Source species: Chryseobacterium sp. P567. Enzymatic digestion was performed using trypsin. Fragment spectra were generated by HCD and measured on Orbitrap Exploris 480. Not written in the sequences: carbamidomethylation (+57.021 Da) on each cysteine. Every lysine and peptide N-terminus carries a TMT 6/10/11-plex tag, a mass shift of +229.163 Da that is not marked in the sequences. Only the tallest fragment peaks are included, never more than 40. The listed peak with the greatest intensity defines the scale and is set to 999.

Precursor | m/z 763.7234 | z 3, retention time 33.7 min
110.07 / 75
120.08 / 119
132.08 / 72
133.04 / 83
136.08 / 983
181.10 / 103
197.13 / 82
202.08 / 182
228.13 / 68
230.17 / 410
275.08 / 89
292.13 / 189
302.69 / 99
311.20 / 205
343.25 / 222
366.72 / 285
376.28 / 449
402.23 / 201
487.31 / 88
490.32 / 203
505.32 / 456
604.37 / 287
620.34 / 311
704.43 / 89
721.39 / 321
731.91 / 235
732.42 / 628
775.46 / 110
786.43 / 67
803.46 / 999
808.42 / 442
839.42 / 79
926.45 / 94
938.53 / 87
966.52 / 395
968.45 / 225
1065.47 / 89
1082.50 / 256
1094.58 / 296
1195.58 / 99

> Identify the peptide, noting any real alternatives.
IFNQAYQLNCSTDEK
Assignment confidence: firm, 99%
Other candidates: nothing close

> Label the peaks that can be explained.
376.28 = y1 +K, 505.32 = y2 +E, 620.34 = y3 +D, 721.39 = y4 +T, 808.42 = y5 +S, 968.45 = y6 +C, 1082.50 = y7 +N, 1195.58 = y8 +L, 343.25 = b1 +I, 490.32 = b2 +F, 604.37 = b3 +N, 732.42 = b4 +Q, 803.46 = b5 +A, 966.52 = b6 +Y, 1094.58 = b7 +Q, 487.31 = y2-H2O, 1065.47 = y7-NH3, 786.43 = b5-NH3, 704.43 = a4, 775.46 = a5, 938.53 = a6, 228.13 = internal LN, 275.08 = internal NC, 292.13 = internal YQ, 120.08 = immonium F, 133.04 = immonium C(cam), 136.08 = immonium Y, 230.17 = tag ion